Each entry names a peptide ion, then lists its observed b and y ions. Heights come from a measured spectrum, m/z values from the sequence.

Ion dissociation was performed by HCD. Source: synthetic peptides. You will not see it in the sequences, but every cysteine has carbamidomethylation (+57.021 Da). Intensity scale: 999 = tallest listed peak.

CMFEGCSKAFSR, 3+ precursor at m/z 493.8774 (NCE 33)
175.119 [90] <y1+>
262.151 [70] <y2+>
292.078 [150] <b2+>
304.679 [20] <y5++>
348.195 [50] <y6++>
409.219 [170] <y3+>
428.211 [90] <y7++>
439.147 [50] <b3+>
456.721 [639] <y8++>
480.257 [420] <y4+>
521.243 [440] <y9++>
594.777 [999] <y10++>
608.352 [130] <y5+>
660.297 [190] <y11++>
695.383 [270] <y6+>
855.414 [60] <y7+>
912.436 [360] <y8+>
1041.478 [90] <y9+>

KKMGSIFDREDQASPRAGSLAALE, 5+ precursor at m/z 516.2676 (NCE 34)
129.102 [420] <b2++>
148.060 [999] <y1+>
257.197 [120] <b2+>
261.145 [210] <y2+>
388.238 [50] <b3+>
445.259 [10] <b4+>
479.238 [10] <b12+++>
532.291 [30] <b5+>
654.324 [100] <b11++>
658.999 [20] <b18+++>
682.680 [60] <y19+++>
688.009 [320] <b19+++>
718.354 [30] <b12++>
725.704 [430] <b20+++>
730.698 [20] <y21+++>
749.383 [490] <b21+++>
753.872 [30] <b13++>
773.062 [90] <b22+++>
797.388 [10] <b14++>
893.440 [20] <y17++>
907.471 [10] <b8+>
1023.516 [30] <y19++>
1031.510 [100] <b19++>
1088.052 [50] <b20++>
1095.543 [20] <y21++>
1123.571 [50] <b21++>

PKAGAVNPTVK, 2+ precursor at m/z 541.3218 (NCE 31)
147.113 [230] <y1+>
226.155 [500] <b2+>
246.181 [50] <y2+>
297.192 [150] <b3+>
354.214 [20] <b4+>
418.735 [40] <b9++>
425.251 [30] <b5+>
444.282 [150] <y4+>
492.795 [500] <y10++>
524.319 [50] <b6+>
558.325 [90] <y5+>
638.362 [50] <b7+>
657.393 [70] <y6+>
728.430 [30] <y7+>
735.415 [30] <b8+>
785.452 [300] <y8+>
836.462 [30] <b9+>
856.489 [999] <y9+>
935.531 [50] <b10+>
984.584 [60] <y10+>

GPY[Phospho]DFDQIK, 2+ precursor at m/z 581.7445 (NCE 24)
147.113 [500] <y1+>
155.081 [180] <b2+>
260.197 [180] <y2+>
388.255 [170] <y3+>
398.111 [300] <b3+>
503.282 [170] <y4+>
504.707 [20] <y7++>
513.138 [300] <b4+>
553.234 [999] <y8++>
650.351 [210] <y5+>
660.207 [150] <b5+>
765.378 [290] <y6+>
775.233 [260] <b6+>
903.292 [180] <b7+>
1008.407 [509] <y7+>
1016.376 [160] <b8+>

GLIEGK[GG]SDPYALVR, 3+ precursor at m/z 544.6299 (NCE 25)
171.113 [250] <b2+>
175.119 [110] <y1+>
274.187 [130] <y2+>
284.197 [270] <b3+>
359.716 [999] <y6++>
387.271 [270] <y3+>
413.239 [100] <b4+>
417.229 [60] <y7++>
457.733 [50] <b8++>
458.309 [709] <y4+>
506.259 [40] <b9++>
581.814 [130] <y9++>
610.325 [709] <y10++>
621.372 [310] <y5+>
674.846 [619] <y11++>
712.399 [80] <b6+>
718.425 [869] <y6+>
731.388 [819] <y12++>
799.431 [30] <b7+>
833.452 [150] <y7+>
914.458 [330] <b8+>
920.484 [330] <y8+>
1011.511 [20] <b9+>
1174.574 [30] <b10+>

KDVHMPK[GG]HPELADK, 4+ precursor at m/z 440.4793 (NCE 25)
147.113 [160] <y1+>
240.632 [60] <b4++>
244.129 [30] <b2+>
262.140 [40] <y2+>
306.152 [30] <b5++>
333.177 [50] <y3+>
336.682 [999] <y6++>
343.198 [20] <b3+>
363.187 [30] <b8+++>
383.540 [60] <y9+++>
427.220 [100] <y10+++>
438.552 [50] <b10+++>
446.261 [140] <y4+>
472.907 [50] <y11+++>
476.247 [30] <b11+++>
480.257 [250] <b4+>
499.926 [20] <b12+++>
505.929 [80] <y12+++>
538.268 [140] <b13+++>
544.277 [699] <b8++>
574.807 [509] <y9++>
575.304 [440] <y5+>
611.297 [50] <b5+>
640.327 [150] <y10++>
657.325 [20] <b10++>
672.356 [120] <y6+>
708.856 [10] <y11++>
713.867 [20] <b11++>
749.385 [20] <b12++>
809.415 [30] <y7+>

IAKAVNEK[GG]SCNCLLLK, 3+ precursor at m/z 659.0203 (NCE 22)
147.113 [447] <y1+>
185.128 [218] <b2+>
260.197 [312] <y2+>
313.223 [125] <b3+>
384.261 [156] <b4+>
483.329 [291] <b5+>
484.780 [364] <b8++>
504.254 [104] <y8++>
528.296 [198] <b9++>
608.311 [114] <b10++>
625.323 [167] <y9++>
665.333 [156] <b11++>
689.844 [167] <y10++>
746.866 [479] <y11++>
760.439 [187] <y6+>
796.400 [229] <y12++>
801.890 [260] <b13++>
831.919 [655] <y13++>
858.432 [541] <b14++>
895.966 [999] <y14++>
914.974 [447] <b15++>
920.469 [333] <y7+>
931.485 [510] <y15++>
1007.501 [583] <y8+>

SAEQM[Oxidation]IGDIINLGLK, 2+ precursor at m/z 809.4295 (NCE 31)
147.113 [70] <y1+>
159.076 [180] <b2+>
260.197 [50] <y2+>
288.119 [140] <b3+>
317.218 [250] <y3+>
416.178 [120] <b4+>
430.302 [150] <y4+>
528.327 [10] <y10++>
544.345 [310] <y5+>
563.213 [190] <b5+>
657.429 [200] <y6+>
665.874 [20] <y12++>
676.297 [50] <b6+>
770.513 [170] <y7+>
848.345 [20] <b8+>
885.540 [150] <y8+>
942.562 [999] <y9+>
961.430 [20] <b9+>
1055.646 [420] <y10+>
1202.681 [180] <y11+>
1330.740 [20] <y12+>